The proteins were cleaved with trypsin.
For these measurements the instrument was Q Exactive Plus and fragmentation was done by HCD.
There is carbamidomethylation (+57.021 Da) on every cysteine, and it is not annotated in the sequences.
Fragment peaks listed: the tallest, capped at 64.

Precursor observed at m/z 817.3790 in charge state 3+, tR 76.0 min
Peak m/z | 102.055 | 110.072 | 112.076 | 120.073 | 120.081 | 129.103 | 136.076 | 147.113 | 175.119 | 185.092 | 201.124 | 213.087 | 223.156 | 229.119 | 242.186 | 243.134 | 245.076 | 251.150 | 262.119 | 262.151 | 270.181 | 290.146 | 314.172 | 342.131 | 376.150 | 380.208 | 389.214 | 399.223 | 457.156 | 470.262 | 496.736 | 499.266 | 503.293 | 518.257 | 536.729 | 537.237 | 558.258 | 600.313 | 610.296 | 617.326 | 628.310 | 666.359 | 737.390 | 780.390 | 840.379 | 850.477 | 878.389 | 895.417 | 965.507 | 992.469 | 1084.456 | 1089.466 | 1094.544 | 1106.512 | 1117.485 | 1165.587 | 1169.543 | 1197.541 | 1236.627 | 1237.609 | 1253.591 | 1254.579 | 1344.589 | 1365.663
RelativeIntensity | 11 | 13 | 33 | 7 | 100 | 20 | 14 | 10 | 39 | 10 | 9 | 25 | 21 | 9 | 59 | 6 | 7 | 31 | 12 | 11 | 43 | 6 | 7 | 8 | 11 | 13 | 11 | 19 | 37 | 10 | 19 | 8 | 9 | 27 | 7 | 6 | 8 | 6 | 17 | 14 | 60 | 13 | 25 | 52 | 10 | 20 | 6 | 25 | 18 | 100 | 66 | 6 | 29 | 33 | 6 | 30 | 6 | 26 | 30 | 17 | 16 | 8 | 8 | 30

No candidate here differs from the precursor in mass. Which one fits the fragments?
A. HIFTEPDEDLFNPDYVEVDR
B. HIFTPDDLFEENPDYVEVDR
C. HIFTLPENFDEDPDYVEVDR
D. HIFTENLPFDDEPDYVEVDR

Candidate A.

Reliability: 0.99
Fragment annotation: 102.055 -> Imm-E; 110.072 -> Imm-H; 120.081 -> Imm-F; 136.076 -> Imm-Y; 175.119 -> y_1+; 185.092 -> int(PD-CO); 201.124 -> int(DL-CO); 213.087 -> int(PD); 223.156 -> a_2+; 229.119 -> int(DL); 245.076 -> int(DE); 251.150 -> b_2+; 262.119 -> int(FN); 290.146 -> y_2+; 342.131 -> int(EPD); 376.150 -> int(PDY); 380.208 -> b_3-H2O+; 389.214 -> y_3+; 457.156 -> int(PDED); 496.736 -> y_8++; 499.266 -> b_4+; 518.257 -> y_4+; 600.313 -> a_5+; 610.296 -> b_5-H2O+; 617.326 -> y_5+; 628.310 -> b_5+; 780.390 -> y_6+; 878.389 -> y_7-NH3+; 895.417 -> y_7+; 992.469 -> y_8+; 1084.456 -> b_9+; 1106.512 -> y_9+; 1169.543 -> a_10+; 1197.541 -> b_10+; 1253.591 -> y_10+